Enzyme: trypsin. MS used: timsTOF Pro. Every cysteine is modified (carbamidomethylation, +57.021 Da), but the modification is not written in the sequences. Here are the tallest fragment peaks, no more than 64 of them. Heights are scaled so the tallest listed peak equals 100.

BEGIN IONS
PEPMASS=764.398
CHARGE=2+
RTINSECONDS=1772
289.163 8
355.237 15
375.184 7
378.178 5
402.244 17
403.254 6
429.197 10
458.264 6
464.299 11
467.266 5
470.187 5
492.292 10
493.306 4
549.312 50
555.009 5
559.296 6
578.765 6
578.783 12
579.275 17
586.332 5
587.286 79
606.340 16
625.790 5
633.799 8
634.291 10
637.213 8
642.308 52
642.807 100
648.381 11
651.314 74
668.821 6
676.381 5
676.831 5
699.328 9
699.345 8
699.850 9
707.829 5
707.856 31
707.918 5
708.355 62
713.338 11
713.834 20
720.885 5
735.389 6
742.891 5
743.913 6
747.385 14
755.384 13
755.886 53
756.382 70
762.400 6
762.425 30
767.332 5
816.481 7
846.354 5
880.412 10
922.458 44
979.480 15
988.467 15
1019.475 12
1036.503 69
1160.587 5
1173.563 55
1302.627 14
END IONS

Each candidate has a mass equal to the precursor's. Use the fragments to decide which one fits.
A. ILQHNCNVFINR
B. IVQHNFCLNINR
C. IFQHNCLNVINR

A; ILQHNCNVFINR.

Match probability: 99%
Interpreted peaks: {"289.163": "y2+", "402.244": "y3+", "549.312": "y4+", "648.381": "y5+", "762.425": "y6+", "922.458": "y7+", "1036.503": "y8+", "1173.563": "y9+", "587.286": "y9++", "651.314": "y10++", "707.856": "y11++", "355.237": "b3+", "492.292": "b4+", "606.340": "b5+", "880.412": "b7+", "979.480": "b8+", "1019.475": "y8-NH3+", "578.765": "y9-NH3++", "642.807": "y10-NH3++", "699.345": "y11-NH3++", "668.821": "b11-NH3++", "464.299": "a4+", "755.886": "p-NH3++", "699.850": "y11-NH3++ isotope", "756.382": "p-NH3++ isotope"}